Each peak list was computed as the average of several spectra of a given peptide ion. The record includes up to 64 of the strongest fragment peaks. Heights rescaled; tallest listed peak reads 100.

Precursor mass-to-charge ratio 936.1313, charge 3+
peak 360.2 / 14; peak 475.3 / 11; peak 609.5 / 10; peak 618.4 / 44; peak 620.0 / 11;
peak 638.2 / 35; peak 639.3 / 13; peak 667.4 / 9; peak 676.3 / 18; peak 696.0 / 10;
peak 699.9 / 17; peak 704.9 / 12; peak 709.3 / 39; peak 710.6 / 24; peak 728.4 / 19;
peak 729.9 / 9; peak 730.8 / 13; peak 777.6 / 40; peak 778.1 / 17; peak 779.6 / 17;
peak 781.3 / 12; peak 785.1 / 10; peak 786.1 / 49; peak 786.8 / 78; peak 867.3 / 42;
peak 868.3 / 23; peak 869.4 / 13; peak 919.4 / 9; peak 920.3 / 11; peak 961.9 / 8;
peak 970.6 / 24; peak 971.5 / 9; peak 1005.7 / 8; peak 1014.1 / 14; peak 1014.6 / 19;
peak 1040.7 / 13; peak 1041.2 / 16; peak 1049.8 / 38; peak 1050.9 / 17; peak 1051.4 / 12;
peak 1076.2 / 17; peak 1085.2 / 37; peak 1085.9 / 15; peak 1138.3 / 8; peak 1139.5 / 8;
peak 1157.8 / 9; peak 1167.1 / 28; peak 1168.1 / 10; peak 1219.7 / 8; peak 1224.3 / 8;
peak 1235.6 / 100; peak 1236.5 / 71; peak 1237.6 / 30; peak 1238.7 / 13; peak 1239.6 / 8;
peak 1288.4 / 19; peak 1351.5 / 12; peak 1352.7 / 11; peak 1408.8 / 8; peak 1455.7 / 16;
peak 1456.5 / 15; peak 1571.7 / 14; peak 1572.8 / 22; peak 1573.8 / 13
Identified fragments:
- 360.2: y3 +QGR
- 638.2: y5 +YD
- 709.3: y6 +A
- 867.3: y8 +SA
- 1051.4: y10 +LA
- 1235.6: y12 +PS
- 618.4: y12 2+
- 699.9: y13 2+ +Y
- 1455.7: y14 +G
- 728.4: y14 2+
- 785.1: y15 2+ +I
- 1005.7: y20 2+
- 1139.5: b11
- 620.0: b12 2+ +V
- 1351.5: b13 +I
- 676.3: b13 2+
- 704.9: b14 2+ +G
- 1571.7: b15 +Y
- 786.8: b15 2+
- 970.6: b19 2+
- 1014.1: b20 2+ +S
- 1049.8: b21 2+ +A
- 1085.2: b22 2+ +A
- 1224.3: b24 2+ +YD
- 1288.4: b25 2+ +Q
- 667.4: b13-H2O 2+
- 696.0: b14-H2O 2+
- 777.6: b15-H2O 2+
- 1040.7: b21-H2O 2+
- 1076.2: b22-H2O 2+
- 475.3: y4 or b9-H2O 2+
- 920.3: y9-H2O or y18 2+
- 639.3: y5 isotope
- 1236.5: y12 isotope
- 1352.7: b13 isotope
- 1456.5: y14 isotope
Best match: TAQPHVYAVGDVIGYPSLASAAYDQGR
Reliability: 99%
Chemical formula: C125H188N34O40; Matched intensity: 67%; Cleavages seen: 13 of 26; Species: Escherichia coli

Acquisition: Origin (species): Escherichia coli. Fragmentation type: CID. MS2 resolution: low (0.5 m/z tolerance).